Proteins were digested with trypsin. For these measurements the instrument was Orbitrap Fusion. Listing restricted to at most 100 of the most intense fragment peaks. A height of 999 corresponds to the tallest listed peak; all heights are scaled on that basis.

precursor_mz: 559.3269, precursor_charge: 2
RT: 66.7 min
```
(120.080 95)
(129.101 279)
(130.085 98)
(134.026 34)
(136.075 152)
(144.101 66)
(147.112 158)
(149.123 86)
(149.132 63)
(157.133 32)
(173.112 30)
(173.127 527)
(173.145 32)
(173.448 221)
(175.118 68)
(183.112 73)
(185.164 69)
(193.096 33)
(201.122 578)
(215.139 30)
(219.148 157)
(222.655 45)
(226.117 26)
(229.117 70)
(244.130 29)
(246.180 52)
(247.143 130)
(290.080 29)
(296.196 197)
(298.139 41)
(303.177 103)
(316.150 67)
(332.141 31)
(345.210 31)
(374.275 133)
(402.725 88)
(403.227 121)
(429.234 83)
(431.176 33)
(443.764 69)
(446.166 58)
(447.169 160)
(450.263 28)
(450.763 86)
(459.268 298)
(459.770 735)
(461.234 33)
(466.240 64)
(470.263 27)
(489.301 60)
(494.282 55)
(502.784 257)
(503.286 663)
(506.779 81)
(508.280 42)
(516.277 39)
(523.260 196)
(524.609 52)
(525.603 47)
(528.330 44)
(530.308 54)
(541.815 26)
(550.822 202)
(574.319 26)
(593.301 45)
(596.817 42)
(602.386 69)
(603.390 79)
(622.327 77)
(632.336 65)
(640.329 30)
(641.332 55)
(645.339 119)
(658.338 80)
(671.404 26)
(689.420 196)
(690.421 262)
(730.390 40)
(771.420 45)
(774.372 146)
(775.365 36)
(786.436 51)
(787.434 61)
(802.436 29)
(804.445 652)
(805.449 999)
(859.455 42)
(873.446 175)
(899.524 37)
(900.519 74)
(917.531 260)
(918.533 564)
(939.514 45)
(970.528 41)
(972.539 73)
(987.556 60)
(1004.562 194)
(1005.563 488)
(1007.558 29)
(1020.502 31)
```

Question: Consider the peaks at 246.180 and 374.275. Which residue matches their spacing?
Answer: Here the gap is 128.095, a match for lysine (K) with its residue mass of 128.095.

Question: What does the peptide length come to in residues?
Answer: A total of 10 residues.

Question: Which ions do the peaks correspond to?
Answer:
y1-H2O 129.101
y1-NH3 130.085
y1 147.112
a2 173.127
b2-H2O 183.112
b2 201.122
y2 246.180
b3-H2O 296.196
int SLN(+0.98)-H2O 298.139
int SLN(+0.98) 316.150
y6^2 345.210
y3 374.275
y7^2 402.725
b4 429.234
int N(+0.98)SID 431.176
y8-H2O^2 450.263
y8^2 459.268
y4 489.301
y9^2 502.784
y5 602.386
y6-H2O 671.404
y6 689.420
y7-H2O 786.436
y7 804.445
y8-H2O 899.524
y8 917.531
y9 1004.562

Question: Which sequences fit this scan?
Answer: ISLN(+0.98)SIDKVK
Match probability: 0.99

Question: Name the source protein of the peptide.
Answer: HPr family phosphocarrier protein (ABID13_003796, A0A3E2VQS7, Enterocloster citroniae), residues 6 to 15; the same sequence is also encoded elsewhere (other genes: 2).

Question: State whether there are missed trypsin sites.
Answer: After K8; 1 in total.

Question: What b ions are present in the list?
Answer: b2 and b4.